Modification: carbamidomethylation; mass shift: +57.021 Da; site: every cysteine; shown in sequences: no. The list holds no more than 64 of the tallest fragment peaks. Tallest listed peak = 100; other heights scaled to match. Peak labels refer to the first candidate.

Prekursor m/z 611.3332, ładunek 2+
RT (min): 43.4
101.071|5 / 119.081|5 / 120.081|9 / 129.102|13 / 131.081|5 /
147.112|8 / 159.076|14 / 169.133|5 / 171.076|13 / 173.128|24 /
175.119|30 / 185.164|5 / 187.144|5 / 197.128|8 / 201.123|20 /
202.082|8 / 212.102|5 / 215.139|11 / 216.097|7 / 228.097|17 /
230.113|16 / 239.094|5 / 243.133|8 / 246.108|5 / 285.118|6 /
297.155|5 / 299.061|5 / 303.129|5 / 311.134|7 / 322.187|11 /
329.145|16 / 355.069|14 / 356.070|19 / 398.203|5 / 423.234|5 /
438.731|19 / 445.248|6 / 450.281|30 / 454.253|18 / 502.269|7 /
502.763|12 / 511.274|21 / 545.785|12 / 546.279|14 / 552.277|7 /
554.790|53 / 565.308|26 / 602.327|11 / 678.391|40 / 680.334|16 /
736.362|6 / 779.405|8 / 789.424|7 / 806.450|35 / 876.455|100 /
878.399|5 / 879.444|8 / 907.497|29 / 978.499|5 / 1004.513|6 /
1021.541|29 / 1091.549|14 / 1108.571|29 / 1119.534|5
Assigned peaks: 175.12 y(1) +R, 322.19 y(2) +F, 450.28 y(3) +K, 565.31 y(4) +N[Deamidated], 678.39 y(5) +L, 806.45 y(6) +Q, 907.50 y(7) +T, 454.25 y(7)++, 1021.54 y(8) +N, 511.27 y(8)++, 1108.57 y(9) +S, 554.79 y(9)++, 201.12 b(2) +IS, 789.42 y(6)-NH3, 445.25 y(7)-H2O++, 1004.51 y(8)-NH3, 502.27 y(8)-H2O++, 502.76 y(8)-NH3++, 1091.55 y(9)-NH3, 545.79 y(9)-H2O++, 546.28 y(9)-NH3++, 297.16 b(3)-H2O, 398.20 b(4)-H2O, 173.13 a(2), 602.33 parent-H2O++, 202.08 int(SN), 212.10 int(TQ-H2O), 216.10 int(NT), 230.11 int(TQ), 285.12 int(SNT-H2O), 303.13 int(SNT), 101.07 imm(Q), 120.08 imm(F)
Top hit: ISNTQLN[Deamidated]KFR, firm, 99%
Theoretical neutral mass: 1220.6513 Da; Precursor error: +0.4 ppm; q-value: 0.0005; Order taken from the database: none

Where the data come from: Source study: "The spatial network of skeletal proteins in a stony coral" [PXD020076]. organism=Stylophora pistillata. Sample conditions: material: skeleton (cleaned skeletal powder); treatment: BS3 cross-linking; extract: EDTA-insoluble skeletal organic matrix. Proteins were cut into peptides with trypsin. The mass spectrometer was Q Exactive HF.